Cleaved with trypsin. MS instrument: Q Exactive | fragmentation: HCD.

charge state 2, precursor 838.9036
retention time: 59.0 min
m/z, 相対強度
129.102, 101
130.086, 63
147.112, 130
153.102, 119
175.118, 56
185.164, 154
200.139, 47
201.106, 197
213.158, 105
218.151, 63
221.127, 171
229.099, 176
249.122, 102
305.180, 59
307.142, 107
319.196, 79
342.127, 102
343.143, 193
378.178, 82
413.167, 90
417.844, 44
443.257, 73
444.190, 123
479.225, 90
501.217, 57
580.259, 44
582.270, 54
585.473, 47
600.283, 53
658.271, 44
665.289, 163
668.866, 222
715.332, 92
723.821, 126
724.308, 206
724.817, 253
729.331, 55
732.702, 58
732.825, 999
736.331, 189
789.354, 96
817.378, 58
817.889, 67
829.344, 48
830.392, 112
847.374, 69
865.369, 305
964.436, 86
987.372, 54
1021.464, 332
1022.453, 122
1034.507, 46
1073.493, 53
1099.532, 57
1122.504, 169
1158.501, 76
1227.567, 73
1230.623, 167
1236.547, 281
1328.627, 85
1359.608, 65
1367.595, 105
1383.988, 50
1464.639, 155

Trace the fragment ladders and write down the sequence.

Given a precursor m/z of 838.9036 and a charge of 2+, the neutral mass equals 1675.793 Da.

y series, reading in from the C-terminus, initial value water plus a proton (19.018):
y1 147.112: +128.094 = K
y2 307.142: +160.030 = C(+57.02)
y3 378.178: +71.036 = A
y4 479.225: +101.047 = T
y? 665.289: +186.064 = possibly W, or A + D, or E + G (order not shown)
y? 736.331: +71.042 = A
y? 865.369: +129.038 = E
y? 964.436: +99.067 = V
y? 1021.464: +57.028 = G
y? 1122.504: +101.040 = T
y? 1236.547: +114.043 = N
y? 1367.595: +131.048 = M
y? 1464.639: +97.044 = P
End of the y ladder to MH+: 212.16 = possibly L/I + V (order not shown)

From these steps alone: [gap 212.16]PMNTGVEA[gap 186.064]TAC[+57.0215]K.

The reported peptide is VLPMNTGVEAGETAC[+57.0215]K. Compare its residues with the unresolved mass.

212.16: VL, 212.152 by calculation
186.064: GE, 186.064 by calculation
Calculated mass 1675.791 Da; observed 1675.793 Da.

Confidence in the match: 99%
Assigned peaks: y1-H2O 129.102 | y1-NH3 130.086 | y1 147.112 | a2 185.164 | internal-PM-CO 201.106 | b2 213.158 | internal-PM 229.099 | y2 307.142 | internal-PMN 343.143 | y3 378.178 | internal-PMNT 444.190 | y4 479.225 | y6 665.289 | y14-H2O++ 723.821 | y14-NH3++ 724.308 | y14-NH3++ iso1 724.817 | y14++ 732.825 | y7 736.331 | precursor-NH3++ 830.392 | y8 865.369 | y9 964.436 | y10 1021.464 | y11 1122.504 | y12 1236.547 | y13 1367.595 | y14 1464.639